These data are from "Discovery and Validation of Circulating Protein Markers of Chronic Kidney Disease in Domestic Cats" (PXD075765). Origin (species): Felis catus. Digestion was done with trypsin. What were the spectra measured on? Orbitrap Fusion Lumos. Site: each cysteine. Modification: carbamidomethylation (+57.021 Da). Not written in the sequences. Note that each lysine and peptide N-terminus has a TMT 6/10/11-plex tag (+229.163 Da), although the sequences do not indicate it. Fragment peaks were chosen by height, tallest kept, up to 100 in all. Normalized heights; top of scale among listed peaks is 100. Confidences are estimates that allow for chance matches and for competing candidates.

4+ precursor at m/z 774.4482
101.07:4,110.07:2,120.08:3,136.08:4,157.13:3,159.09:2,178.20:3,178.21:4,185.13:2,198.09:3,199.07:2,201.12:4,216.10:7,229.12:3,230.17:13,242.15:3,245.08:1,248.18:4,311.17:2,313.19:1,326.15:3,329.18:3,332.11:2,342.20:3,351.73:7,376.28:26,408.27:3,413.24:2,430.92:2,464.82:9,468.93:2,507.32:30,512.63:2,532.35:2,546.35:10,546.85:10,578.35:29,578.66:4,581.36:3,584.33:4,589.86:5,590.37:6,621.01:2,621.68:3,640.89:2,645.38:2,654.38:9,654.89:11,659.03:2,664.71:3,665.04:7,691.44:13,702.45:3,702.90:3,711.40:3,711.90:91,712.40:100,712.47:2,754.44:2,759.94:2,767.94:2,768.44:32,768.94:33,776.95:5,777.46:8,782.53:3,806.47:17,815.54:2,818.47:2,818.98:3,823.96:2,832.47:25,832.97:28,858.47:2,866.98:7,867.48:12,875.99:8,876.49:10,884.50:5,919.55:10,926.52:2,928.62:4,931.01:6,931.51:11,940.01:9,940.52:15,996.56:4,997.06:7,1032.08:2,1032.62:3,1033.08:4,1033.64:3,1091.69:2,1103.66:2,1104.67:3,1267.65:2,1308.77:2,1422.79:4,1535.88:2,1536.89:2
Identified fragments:
376.28  y1 +K
507.32  y2 +M
578.35  y3 +A
691.44  y4 +I
806.47  y5 +D
919.55  y6 +L
702.45  b2 +KD
351.73  b2²⁺
815.54  b3 +I
408.27  b3²⁺
928.62  b4 +I
464.82  b4²⁺
1091.69  b5 +Y
546.35  b5²⁺
589.86  b6²⁺ +S
654.38  b7²⁺ +E
1422.79  b8 +D
711.90  b8²⁺
1535.88  b9 +L
768.44  b9²⁺
832.47  b10²⁺ +Q
875.99  b11²⁺ +S
940.01  b12²⁺ +Q
996.56  b13²⁺ +L
1032.08  b14²⁺ +A
645.38  b7-H2O²⁺
702.90  b8-H2O²⁺
823.96  b10-NH3²⁺
866.98  b11-H2O²⁺
931.01  b12-H2O²⁺
931.51  b12-NH3²⁺
157.13  internal LA-CO
185.13  internal LA
198.09  internal QS-H2O
201.12  internal DI-CO
216.10  internal QS
229.12  internal DI
242.15  internal LQ
245.08  internal ED
311.17  internal LQS-H2O
313.19  internal QLA
329.18  internal LQS
332.11  internal SED
342.20  internal DII
413.24  internal AILD
101.07  imm(Q)
136.08  imm(Y)
230.17  tag ion
546.85  b5²⁺ M+1
590.37  b6²⁺ M+1
654.89  b7²⁺ M+1
712.40  b8²⁺ M+1
768.94  b9²⁺ M+1
832.97  b10²⁺ M+1
867.48  b11-H2O²⁺ M+1
876.49  b11²⁺ M+1
940.52  b12²⁺ M+1
997.06  b13²⁺ M+1
1536.89  b9 M+1
Rank 1: KDIIYSEDLQSQLAILDIAMK [99%]
Modifications: only the fixed ones
Calculated mass: 3093.7604 Da
Share of listed intensity explained: 85%
Bonds covered: 19 of 20
From protein: Vitamin K-dependent protein S (PROS1, A0ABI7XN73)
Location: 633-653
Residues whose order the peaks leave open: K1-D2